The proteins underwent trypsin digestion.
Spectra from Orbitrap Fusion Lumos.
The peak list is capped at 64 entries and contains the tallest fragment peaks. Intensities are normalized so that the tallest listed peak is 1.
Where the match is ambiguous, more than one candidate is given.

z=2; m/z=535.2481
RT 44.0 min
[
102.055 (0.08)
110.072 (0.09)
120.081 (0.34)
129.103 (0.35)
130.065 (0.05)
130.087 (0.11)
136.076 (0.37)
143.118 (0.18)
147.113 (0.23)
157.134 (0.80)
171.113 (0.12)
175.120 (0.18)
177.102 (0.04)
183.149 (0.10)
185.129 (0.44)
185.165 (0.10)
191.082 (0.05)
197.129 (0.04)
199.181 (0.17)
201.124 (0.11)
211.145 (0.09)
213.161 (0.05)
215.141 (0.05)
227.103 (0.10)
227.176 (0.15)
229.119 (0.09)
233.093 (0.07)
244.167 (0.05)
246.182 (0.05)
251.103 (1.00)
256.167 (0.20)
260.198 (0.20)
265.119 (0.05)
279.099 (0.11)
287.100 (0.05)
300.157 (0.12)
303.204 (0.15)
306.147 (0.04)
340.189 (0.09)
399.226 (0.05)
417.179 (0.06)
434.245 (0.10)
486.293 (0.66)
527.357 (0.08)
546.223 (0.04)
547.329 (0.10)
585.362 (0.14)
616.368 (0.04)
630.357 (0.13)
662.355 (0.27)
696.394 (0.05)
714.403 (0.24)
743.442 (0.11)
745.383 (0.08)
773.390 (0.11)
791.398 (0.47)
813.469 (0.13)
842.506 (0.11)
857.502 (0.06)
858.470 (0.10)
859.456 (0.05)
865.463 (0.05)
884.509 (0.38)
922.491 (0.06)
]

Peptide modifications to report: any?
Nope.

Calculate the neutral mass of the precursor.
1068.482 Da, from (m/z − 1.00728) × 2.

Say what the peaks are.
147.113: y1+ | 246.182: y2+ | 303.204: y3+ | 434.245: y4+ | 547.329: y5+ | 662.355: y6+ | 791.398: y7+ | 279.099: b2+ | 129.103: y1-H2O+ | 130.087: y1-NH3+ | 773.390: y7-H2O+ | 251.103: a2+ | 417.179: int(DLMG) | 102.055: imm E | 136.076: imm Y

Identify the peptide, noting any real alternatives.
- DYEDLMGVK (99%)

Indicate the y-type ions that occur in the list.
y1, y2, y3, y4, y5, y6 and y7.

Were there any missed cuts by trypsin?
No.

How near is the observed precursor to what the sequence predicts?
Using the theoretical m/z of 535.2472, one obtains an error of +1.8 ppm.